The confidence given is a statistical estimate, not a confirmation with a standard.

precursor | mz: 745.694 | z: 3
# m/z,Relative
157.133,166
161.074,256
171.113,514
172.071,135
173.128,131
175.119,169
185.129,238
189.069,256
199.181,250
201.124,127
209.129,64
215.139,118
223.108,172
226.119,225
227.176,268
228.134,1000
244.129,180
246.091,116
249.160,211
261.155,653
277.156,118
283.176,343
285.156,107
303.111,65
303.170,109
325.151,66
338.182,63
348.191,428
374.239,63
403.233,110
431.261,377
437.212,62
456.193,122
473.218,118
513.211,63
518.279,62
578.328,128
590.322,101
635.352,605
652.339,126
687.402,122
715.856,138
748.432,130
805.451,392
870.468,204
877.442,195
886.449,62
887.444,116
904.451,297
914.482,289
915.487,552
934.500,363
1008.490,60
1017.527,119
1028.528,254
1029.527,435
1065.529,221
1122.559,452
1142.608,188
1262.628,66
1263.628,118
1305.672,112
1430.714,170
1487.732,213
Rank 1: [Carbamidomethyl]-GIGMGNIGPAGMGMEGIGFGINK (0.40); GIGMGNIGPAGM[Carbamidomethyl]GMEGIGFGINK (0.10)
Ion assignments for the first candidate: 261.155 [y2]; 374.239 [y3]; 431.261 [y4]; 578.328 [y5]; 635.352 [y6]; 748.432 [y7]; 805.451 [y8]; 403.233 [y8^2]; 934.500 [y9]; 1065.529 [y10]; 1122.559 [y11]; 228.134 [b2]; 285.156 [b3]; 473.218 [b5]; 244.129 [y2-NH3]; 226.119 [GPA internal]; 246.091 [GMG internal]; 303.111 [MGN internal]

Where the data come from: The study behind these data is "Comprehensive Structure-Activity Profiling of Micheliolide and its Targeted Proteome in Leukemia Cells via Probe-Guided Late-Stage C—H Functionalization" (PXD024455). Sample from Homo sapiens. Sample details: strain: M9-ENL1; material: cell lysate; extract: neutravidin pull-down with biotinylated micheliolide probe. Peptides were generated by digestion with trypsin. Instrument and fragmentation method: Q Exactive Plus, HCD.